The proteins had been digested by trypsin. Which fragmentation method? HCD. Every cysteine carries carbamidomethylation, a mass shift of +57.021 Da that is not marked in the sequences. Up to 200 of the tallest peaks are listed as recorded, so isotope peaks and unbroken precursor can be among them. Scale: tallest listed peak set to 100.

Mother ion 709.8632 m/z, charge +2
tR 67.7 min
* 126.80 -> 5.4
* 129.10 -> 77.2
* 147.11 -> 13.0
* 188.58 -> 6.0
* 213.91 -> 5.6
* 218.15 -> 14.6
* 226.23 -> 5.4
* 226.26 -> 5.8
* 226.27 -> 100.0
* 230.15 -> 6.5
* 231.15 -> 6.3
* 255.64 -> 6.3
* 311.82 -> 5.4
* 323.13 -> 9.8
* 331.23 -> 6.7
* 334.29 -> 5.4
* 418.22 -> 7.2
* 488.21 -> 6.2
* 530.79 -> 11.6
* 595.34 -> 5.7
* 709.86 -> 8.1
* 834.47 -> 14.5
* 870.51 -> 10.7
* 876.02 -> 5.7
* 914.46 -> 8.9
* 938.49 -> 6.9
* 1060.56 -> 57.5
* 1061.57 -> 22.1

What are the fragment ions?
mz,ion
129.10,y1-H2O
147.11,y1
218.15,y2
331.23,y3
488.21,b9 2+
530.79,y10 2+
709.86,p 2+
834.47,y8
1060.56,y10
1061.57,y10 13C

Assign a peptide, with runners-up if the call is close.
DDKPEGGFEILAK
Probability correct: 99%

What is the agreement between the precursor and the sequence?
Since the calculated m/z is 709.8617, the error works out to +2.1 ppm.